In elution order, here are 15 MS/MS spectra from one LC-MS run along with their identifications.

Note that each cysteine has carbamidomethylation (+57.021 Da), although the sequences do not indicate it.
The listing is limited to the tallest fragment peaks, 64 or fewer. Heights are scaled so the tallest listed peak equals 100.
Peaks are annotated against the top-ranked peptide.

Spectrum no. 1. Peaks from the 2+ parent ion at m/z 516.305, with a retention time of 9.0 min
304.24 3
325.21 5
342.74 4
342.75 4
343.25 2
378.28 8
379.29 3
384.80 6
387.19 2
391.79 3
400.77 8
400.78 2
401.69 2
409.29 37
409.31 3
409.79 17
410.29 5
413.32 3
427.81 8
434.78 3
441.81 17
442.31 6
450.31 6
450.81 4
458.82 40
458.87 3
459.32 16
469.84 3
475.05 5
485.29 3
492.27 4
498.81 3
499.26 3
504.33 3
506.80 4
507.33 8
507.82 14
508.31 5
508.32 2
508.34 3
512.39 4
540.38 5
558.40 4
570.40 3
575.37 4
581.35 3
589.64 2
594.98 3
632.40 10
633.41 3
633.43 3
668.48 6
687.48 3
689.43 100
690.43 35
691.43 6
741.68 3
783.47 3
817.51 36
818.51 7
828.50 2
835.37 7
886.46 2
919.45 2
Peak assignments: 504.33 is y4, 632.40 is y5, 689.43 is y6, 817.51 is y7, 409.29 is y7++, 458.82 is y8++, 343.25 is b3, 783.47 is b7, 441.81 is b8++, 325.21 is b3-H2O, 633.41 is y5 iso1, 690.43 is y6 iso1, 818.51 is y7 iso1
Best hit: DVKGKRVVM (secure)
Modified residues: none
Elemental formula: C44H82N14O12S
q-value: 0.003
Cleavage: one end was not made by the enzyme
Residues the ladder does not order: R6-V7

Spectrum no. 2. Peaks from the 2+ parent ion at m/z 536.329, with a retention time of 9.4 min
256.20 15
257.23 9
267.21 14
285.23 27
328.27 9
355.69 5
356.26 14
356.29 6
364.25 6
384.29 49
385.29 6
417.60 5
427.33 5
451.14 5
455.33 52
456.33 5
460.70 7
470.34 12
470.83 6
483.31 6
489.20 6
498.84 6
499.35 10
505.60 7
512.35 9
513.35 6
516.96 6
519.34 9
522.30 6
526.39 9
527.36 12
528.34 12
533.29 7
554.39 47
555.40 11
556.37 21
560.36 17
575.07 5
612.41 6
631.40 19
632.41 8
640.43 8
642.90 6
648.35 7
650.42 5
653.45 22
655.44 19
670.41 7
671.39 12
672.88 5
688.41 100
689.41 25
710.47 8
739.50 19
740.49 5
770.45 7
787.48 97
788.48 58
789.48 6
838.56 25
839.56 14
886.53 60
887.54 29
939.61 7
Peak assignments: 560.36 is y5, 631.40 is y6, 688.41 is y7, 787.48 is y8, 886.53 is y9, 285.23 is b3, 384.29 is b4, 512.35 is b6, 640.43 is b7, 739.50 is b8, 838.56 is b9, 939.61 is b10, 470.34 is b10++, 670.41 is y7-H2O, 671.39 is y7-NH3, 770.45 is y8-NH3, 267.21 is b3-H2O, 356.26 is a4, 612.41 is a7, 527.36 is prec-H2O++, 385.29 is b4 iso1, 632.41 is y6 iso1, 689.41 is y7 iso1, 740.49 is b8 iso1, 788.48 is y8 iso1, 839.56 is b9 iso1, 887.54 is y9 iso1
Best hit: GKVVGAKVVTN (secure)
Modified residues: none
Elemental formula: C47H86N14O14
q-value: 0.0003
Cleavage: one end was not made by the enzyme
Residues the ladder does not order: G1-K2

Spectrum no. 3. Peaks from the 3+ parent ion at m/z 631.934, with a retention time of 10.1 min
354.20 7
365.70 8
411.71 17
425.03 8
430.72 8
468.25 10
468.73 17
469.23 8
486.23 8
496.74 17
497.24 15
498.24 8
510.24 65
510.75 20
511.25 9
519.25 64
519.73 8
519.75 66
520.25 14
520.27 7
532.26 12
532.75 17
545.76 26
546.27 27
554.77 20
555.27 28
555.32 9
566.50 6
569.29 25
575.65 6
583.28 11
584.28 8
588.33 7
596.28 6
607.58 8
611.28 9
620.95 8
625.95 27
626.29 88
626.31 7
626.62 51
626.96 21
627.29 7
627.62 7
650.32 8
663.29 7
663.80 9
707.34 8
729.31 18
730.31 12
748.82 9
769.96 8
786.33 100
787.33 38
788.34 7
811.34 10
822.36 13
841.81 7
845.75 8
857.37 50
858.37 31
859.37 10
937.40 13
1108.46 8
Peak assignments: 468.25 is y5, 569.29 is y6, 729.31 is y7, 786.33 is y8, 857.37 is y9, 650.32 is b5, 707.34 is b6, 354.20 is b6++, 822.36 is b7, 411.71 is b7++, 468.73 is b8++, 519.25 is b9++, 1108.46 is b10, 554.77 is b10++, 583.28 is b11++, 663.29 is b12++, 510.24 is b9-H2O++, 545.76 is b10-H2O++, 626.29 is prec-H2O+++, 787.33 is y8 iso1, 858.37 is y9 iso1
Best hit: HVHEFGDNTAGCTSAGPH (secure)
Modified residues: only the fixed ones
Elemental formula: C78H112N26O28S
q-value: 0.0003
Cleavage: one end was not made by the enzyme
Residues the ladder does not order: H1-F5, S14-H18

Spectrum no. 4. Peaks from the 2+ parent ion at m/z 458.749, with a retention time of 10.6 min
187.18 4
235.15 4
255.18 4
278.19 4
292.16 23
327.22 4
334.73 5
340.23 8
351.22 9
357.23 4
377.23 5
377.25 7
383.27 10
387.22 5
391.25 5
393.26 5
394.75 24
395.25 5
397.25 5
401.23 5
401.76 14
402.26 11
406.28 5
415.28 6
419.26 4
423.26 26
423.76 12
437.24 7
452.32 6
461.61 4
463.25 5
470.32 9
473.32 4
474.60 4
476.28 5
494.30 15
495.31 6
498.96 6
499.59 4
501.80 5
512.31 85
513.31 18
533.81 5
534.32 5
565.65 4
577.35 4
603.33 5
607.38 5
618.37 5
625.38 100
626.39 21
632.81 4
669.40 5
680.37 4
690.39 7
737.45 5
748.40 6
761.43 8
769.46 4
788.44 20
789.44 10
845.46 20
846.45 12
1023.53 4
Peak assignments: 255.18 is y2, 383.27 is y3, 512.31 is y4, 625.38 is y5, 788.44 is y6, 394.75 is y6++, 845.46 is y7, 423.26 is y7++, 292.16 is b3, 534.32 is b5, 761.43 is b7, 494.30 is y4-H2O, 607.38 is y5-H2O, 387.22 is b4-H2O, 377.25 is a4, 513.31 is y4 iso1, 626.39 is y5 iso1, 789.44 is y6 iso1, 846.45 is y7 iso1
Best hit: AGYIEKVH (secure)
Modified residues: none
Elemental formula: C42H65N11O12
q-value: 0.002
Cleavage: one end was not made by the enzyme
Residues the ladder does not order: none

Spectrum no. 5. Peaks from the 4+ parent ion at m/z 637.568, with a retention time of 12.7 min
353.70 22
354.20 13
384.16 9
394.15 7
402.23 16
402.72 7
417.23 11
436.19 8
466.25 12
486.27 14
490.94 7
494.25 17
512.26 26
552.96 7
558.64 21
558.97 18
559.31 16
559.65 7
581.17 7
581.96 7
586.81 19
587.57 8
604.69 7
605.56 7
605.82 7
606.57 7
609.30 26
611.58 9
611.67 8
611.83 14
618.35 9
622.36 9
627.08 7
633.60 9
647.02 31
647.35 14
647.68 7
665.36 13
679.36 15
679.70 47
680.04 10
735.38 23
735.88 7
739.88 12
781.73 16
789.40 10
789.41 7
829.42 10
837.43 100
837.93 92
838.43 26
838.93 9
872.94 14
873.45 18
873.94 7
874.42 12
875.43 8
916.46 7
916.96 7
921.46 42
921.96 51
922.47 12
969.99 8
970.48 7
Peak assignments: 417.23 is y4, 837.43 is y15++, 872.94 is y16++, 921.96 is y17++, 969.99 is y18++, 647.02 is y18+++, 679.70 is y19+++, 512.26 is b4, 609.30 is b5, 353.70 is b6++, 402.23 is b7++, 486.27 is b9++, 735.38 is b13++, 494.25 is b4-H2O
Best hit: KHMDPPPAPVQDRSPSPRHPDVS (secure)
Modified residues: none
Elemental formula: C109H171N35O34S
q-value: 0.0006
Cleavage: one end was not made by the enzyme
Residues the ladder does not order: K1-D4, V10-R13, S14-H19, P20-S23

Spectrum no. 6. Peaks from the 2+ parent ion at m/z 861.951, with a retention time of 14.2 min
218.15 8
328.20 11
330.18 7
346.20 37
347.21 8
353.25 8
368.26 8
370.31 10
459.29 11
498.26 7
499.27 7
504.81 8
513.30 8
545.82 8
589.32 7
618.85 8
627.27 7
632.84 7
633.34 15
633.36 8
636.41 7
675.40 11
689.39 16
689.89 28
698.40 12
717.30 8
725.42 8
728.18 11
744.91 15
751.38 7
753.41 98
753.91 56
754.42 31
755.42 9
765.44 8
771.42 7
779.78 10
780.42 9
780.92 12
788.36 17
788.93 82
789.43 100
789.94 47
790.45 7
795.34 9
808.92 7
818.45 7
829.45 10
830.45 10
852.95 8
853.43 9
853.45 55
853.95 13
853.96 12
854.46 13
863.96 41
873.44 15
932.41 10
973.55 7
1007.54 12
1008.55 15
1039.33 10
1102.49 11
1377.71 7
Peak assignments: 218.15 is y2, 346.20 is y3, 459.29 is y4, 829.45 is y7, 370.31 is b3, 636.41 is b5, 765.44 is b6, 1007.54 is b8, 632.84 is b10++, 1377.71 is b11, 689.39 is b11++, 753.41 is b12++, 328.20 is y3-H2O, 698.40 is y6-H2O, 353.25 is b3-NH3, 788.93 is b13++ or y13-H2O++, 852.95 is prec-H2O++
Best hit: KKLHEEEIQELQAQ (secure)
Modified residues: none
Elemental formula: C74H123N21O26
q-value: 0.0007
Cleavage: one end was not made by the enzyme
Residues the ladder does not order: K1-L3, H4-E5, Q9-E10, A13-Q14

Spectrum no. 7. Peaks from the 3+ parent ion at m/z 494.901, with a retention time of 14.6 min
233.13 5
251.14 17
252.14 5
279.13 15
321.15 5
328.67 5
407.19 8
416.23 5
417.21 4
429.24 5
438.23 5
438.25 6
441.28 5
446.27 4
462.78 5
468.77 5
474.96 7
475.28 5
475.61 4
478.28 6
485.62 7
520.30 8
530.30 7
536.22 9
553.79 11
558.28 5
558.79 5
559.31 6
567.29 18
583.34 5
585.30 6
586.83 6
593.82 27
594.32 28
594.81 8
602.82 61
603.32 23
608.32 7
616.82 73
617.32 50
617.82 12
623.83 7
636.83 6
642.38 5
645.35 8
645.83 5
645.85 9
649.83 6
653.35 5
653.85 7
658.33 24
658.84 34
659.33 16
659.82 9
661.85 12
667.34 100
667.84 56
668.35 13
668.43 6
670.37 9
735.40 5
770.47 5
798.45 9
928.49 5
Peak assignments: 251.14 is y2, 602.82 is y10++, 279.13 is b2, 407.19 is b3, 536.22 is b4, 567.29 is b9++, 616.82 is b10++, 667.34 is b11++, 233.13 is y2-H2O, 593.82 is y10-H2O++, 658.33 is b11-H2O++
Best hit: DYQEKSPREVTM (secure)
Modified residues: none
Elemental formula: C62H99N17O23S
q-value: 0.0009
Cleavage: one end was not made by the enzyme
Residues the ladder does not order: D1-Y2, K5-E9

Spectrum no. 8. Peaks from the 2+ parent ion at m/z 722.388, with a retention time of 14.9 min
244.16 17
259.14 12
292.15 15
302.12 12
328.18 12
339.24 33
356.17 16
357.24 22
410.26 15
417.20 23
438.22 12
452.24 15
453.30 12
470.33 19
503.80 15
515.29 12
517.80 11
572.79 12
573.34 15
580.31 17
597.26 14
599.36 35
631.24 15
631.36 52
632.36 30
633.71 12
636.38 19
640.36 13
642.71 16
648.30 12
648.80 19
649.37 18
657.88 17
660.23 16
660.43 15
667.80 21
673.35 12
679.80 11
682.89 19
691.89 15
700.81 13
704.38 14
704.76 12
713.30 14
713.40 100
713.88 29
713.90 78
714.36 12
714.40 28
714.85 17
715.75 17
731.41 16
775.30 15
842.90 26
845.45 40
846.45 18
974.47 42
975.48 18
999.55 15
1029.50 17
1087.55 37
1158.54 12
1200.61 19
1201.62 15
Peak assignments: 244.16 is y2, 631.36 is y6, 845.45 is y8, 974.47 is y9, 1087.55 is y10, 657.88 is y12++, 357.24 is b3, 470.33 is b4, 599.36 is b5, 1200.61 is b11, 328.18 is y3-NH3, 339.24 is b3-H2O, 452.24 is b4-H2O, 713.40 is prec-H2O++, 846.45 is y8 iso1, 975.48 is y9 iso1, 1201.62 is b11 iso1
Best hit: EKVLEDVGKTTPQ (secure)
Modified residues: none
Elemental formula: C62H106N16O23
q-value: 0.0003
Cleavage: one end was not made by the enzyme
Residues the ladder does not order: K2-V3, D6-V7, G8-T11, P12-Q13

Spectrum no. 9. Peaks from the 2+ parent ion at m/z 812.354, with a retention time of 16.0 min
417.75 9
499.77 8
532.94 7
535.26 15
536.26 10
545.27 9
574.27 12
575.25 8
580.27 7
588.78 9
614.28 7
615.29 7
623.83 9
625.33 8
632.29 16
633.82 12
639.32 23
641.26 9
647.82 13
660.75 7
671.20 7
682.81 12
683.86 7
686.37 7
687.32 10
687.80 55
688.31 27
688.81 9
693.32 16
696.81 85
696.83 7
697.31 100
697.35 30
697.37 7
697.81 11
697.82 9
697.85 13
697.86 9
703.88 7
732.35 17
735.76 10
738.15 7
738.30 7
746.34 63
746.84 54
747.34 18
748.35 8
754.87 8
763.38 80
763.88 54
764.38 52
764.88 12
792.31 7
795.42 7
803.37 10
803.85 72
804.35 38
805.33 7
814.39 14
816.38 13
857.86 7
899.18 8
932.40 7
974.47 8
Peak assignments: 535.26 is y5, 693.32 is y7, 574.27 is b4, 816.38 is b6, 696.81 is b12++, 746.34 is b13++, 686.37 is b5-NH3, 697.35 is b13-H3PO4++, 763.38 is prec-H3PO4++, 803.37 is prec-H2O++
Best hit: RIS[Phospho]HELDSASSEVN (probable)
Modified residues: phosphorylation on S3
Elemental formula: C62H103N20O29P
Residues the ladder does not order: R1-H4, E5-L6, S8-A9, S10-E12

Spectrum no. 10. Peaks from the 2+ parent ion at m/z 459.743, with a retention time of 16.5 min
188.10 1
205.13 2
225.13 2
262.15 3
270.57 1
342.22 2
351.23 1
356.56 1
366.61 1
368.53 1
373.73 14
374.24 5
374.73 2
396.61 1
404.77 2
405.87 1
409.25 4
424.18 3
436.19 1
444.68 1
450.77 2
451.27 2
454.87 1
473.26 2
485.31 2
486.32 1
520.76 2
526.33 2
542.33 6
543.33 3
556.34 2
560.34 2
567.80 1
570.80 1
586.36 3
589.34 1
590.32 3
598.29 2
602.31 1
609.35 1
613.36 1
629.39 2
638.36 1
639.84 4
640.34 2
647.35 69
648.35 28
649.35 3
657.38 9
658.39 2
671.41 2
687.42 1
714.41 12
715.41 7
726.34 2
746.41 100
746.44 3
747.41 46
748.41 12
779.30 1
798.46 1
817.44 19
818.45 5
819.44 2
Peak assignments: 205.13 is y1, 262.15 is y2, 590.32 is y5, 647.35 is y6, 746.41 is y7, 373.73 is y7++, 817.44 is y8, 409.25 is y8++, 485.31 is b5, 586.36 is b6, 657.38 is b7, 714.41 is b8, 450.77 is prec-H2O++, 648.35 is y6 iso1, 658.39 is b7 iso1, 715.41 is b8 iso1, 818.45 is y8 iso1
Best hit: TAVGRTAGW (secure)
Modified residues: none
Elemental formula: C40H63N13O12
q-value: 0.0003
Cleavage: one end was not made by the enzyme
Residues the ladder does not order: none

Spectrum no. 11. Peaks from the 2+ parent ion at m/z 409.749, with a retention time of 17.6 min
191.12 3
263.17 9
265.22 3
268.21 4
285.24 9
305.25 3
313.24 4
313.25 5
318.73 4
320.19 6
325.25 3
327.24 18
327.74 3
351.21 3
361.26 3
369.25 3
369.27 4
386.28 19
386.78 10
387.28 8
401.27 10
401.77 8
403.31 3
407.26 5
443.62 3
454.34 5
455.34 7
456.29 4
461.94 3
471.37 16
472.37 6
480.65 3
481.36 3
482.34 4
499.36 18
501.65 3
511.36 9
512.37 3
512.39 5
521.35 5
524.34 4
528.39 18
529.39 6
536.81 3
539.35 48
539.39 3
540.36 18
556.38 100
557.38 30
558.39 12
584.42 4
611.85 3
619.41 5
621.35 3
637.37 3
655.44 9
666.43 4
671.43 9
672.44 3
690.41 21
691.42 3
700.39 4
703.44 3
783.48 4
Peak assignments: 263.17 is y2, 320.19 is y3, 690.41 is y6, 285.24 is b2, 386.28 is b3, 499.36 is b4, 556.38 is b5, 327.24 is b6++, 268.21 is b2-NH3, 369.27 is b3-NH3, 481.36 is b4-H2O, 482.34 is b4-NH3, 539.35 is b5-NH3, 471.37 is a4, 528.39 is a5, 557.38 is b5 iso1, 691.42 is y6 iso1
Best hit: KRTLGPF (secure)
Modified residues: none
Elemental formula: C38H63N11O9
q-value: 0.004
Residues the ladder does not order: none

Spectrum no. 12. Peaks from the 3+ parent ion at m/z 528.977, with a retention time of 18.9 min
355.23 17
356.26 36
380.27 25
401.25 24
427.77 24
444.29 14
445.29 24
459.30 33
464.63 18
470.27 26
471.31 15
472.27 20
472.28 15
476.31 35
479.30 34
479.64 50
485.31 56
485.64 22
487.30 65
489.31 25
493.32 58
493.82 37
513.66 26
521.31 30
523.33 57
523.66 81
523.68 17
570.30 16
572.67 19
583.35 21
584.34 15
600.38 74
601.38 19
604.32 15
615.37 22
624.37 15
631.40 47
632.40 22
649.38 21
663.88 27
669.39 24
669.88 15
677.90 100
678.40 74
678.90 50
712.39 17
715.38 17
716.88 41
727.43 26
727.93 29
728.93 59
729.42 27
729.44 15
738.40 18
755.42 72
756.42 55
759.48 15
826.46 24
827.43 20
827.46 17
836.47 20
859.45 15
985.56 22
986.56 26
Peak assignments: 631.40 is y6, 759.48 is y7, 380.27 is y7++, 985.56 is y9, 493.32 is y9++, 615.37 is y11++, 728.93 is y14++, 356.26 is b4, 487.30 is b5, 600.38 is b6, 826.46 is b8, 521.31 is b10++, 677.90 is b13++, 727.43 is b14++, 470.27 is b5-NH3, 583.35 is b6-NH3, 523.33 is prec-H2O+++, 601.38 is b6 iso1, 632.40 is y6 iso1
Best hit: KGGIMLPEKSQGKVL (secure)
Modified residues: none
Elemental formula: C70H125N19O20S
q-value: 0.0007
Cleavage: one end was not made by the enzyme
Residues the ladder does not order: G2-I4, P7-E8, Q11-K13

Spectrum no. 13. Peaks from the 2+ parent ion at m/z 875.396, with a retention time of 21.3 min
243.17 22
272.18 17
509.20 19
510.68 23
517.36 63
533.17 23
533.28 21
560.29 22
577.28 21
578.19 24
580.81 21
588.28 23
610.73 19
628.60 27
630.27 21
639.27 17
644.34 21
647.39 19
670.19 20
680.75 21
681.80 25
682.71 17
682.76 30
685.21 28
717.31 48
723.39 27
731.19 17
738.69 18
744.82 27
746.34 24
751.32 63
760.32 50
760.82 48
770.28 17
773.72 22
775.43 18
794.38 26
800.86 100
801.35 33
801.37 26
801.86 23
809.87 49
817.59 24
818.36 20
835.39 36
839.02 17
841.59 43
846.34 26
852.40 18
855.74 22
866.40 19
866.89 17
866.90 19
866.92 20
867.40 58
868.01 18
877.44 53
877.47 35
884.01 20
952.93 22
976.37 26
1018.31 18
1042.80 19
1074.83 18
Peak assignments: 517.36 is y5, 775.43 is y7, 243.17 is b2, 588.28 is b5, 717.31 is b6, 846.34 is b7, 760.32 is b13++, 560.29 is a5, 809.87 is b14++ or y14-H2O++, 866.40 is prec-H2O++
Best hit: IEEDTEEEEEKASVL (secure)
Modified residues: none
Elemental formula: C72H116N16O34
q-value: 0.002
Cleavage: one end was not made by the enzyme
Residues the ladder does not order: I1-E2, E3-T5, K11-S13, V14-L15

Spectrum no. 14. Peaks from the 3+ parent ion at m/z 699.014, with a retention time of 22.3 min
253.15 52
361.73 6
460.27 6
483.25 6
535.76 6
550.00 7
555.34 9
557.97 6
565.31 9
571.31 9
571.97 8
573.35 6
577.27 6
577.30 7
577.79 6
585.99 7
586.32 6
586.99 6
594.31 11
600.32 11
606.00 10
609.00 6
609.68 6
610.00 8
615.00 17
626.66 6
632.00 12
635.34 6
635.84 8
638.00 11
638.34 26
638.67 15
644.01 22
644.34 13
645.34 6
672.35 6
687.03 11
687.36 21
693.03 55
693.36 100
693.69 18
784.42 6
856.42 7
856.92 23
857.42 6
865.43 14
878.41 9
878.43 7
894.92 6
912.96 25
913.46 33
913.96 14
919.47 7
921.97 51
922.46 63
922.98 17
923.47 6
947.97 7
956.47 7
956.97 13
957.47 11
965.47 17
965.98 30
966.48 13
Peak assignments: 253.15 is y2, 600.32 is y11++, 919.47 is y16++, 483.25 is b4, 535.76 is b9++, 586.32 is b10++, 635.84 is b11++, 865.43 is b15++, 922.46 is b16++, 965.98 is b17++, 644.34 is b17+++, 878.41 is b7-H2O, 912.96 is b16-H2O++, 693.36 is prec-H2O+++
Best hit: EQKPHFESSTVKTETISF (secure)
Modified residues: none
Elemental formula: C93H143N23O32
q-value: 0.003
Residues the ladder does not order: E1-Q2, K3-P4, H5-E7, K12-T15

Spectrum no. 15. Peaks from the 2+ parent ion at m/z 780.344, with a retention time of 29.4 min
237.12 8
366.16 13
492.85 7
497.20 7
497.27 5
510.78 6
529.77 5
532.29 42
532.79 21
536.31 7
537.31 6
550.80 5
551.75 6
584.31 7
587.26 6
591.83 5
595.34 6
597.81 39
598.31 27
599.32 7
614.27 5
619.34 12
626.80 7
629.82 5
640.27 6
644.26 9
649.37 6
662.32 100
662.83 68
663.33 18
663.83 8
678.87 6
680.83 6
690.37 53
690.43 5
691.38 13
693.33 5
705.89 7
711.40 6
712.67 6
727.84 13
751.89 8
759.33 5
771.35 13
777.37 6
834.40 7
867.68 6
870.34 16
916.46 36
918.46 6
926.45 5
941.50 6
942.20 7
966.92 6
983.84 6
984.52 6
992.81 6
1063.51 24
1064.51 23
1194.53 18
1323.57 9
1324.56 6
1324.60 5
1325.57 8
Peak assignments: 237.12 is y2, 366.16 is y3, 497.20 is y4, 644.26 is y5, 870.34 is y7, 941.50 is y8, 619.34 is b6, 690.37 is b7, 916.46 is b9, 1063.51 is b10, 532.29 is b10++, 1194.53 is b11, 597.81 is b11++, 1323.57 is b12, 727.84 is b13++, 662.32 is b12++ or a7, 771.35 is prec-H2O++, 1324.56 is b12 iso1
Best hit: APIHAEAPEFMEMS (secure)
Modified residues: none
Elemental formula: C68H102N16O22S2
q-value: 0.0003
Cleavage: one end was not made by the enzyme
Residues the ladder does not order: A1-E6, P8-E9

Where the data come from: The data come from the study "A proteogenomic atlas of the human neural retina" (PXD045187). organism=Homo sapiens. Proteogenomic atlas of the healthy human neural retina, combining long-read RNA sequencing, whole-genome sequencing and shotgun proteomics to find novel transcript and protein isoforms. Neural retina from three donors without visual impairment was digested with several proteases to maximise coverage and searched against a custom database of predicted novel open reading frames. Sample details: material: neural retina; clinical group: healthy (no visual impairment). Proteins were cut into peptides with chymotrypsin. Note that the instrument was timsTOF Pro 2. Fragment tolerance: 0.5 m/z.